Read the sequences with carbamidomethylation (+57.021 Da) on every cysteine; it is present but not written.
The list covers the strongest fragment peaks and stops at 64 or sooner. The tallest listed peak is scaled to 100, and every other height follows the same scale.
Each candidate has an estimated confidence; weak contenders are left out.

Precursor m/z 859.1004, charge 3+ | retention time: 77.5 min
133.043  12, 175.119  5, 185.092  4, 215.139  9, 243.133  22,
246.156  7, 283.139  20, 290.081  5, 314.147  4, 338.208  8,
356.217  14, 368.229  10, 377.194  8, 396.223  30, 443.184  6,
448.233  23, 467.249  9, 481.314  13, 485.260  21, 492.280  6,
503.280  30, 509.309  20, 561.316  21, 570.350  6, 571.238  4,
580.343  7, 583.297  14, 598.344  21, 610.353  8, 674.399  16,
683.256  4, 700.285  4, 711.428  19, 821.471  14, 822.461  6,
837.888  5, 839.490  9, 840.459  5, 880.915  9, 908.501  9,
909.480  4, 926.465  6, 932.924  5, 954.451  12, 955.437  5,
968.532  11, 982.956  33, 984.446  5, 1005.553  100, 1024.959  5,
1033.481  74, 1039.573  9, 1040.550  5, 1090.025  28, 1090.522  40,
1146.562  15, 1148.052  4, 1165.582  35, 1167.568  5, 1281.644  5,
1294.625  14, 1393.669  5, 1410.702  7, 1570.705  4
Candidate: ELIELLQEANQECPSFLIAMAR [0.99]
Elemental formula: C112H183N29O36S2
Calculated mass: 2574.2822 Da
Precursor error: -1.1 ppm
Intensity explained: 55%
Cleavages seen: 19 of 21
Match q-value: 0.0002
Protein match: ATP-dependent RNA helicase ded1 (ded1, O13370)
Protein positions: 544-565
Measured neutral mass: 2574.279 Da
Residues whose order the peaks leave open: E1-L2, N10-Q11
Peak labels:
immonium C(cam) 133.043
y1 175.119
int. PS 185.092
a2 215.139
b2 243.133
y2 246.156
int. EC 290.081
int. ANQ 314.147
b3-H2O 338.208
b3 356.217
y3 377.194
y4 448.233
b4-H2O 467.249
b4 485.260
y9++ 503.280
y5 561.316
a5 570.350
y10++ 583.297
b5 598.344
y6 674.399
b6 711.428
y7 821.471
b7-NH3 822.461
b7 839.490
y8 908.501
b8 968.532
y9 1005.553
b9 1039.573
y10 1165.582
y11 1294.625
b12-NH3 1393.669
b12 1410.702

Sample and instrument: Sample source (organism): Schizosaccharomyces pombe. Protease used: trypsin. Peptides were fragmented with HCD and the spectra were recorded on LTQ Orbitrap Elite.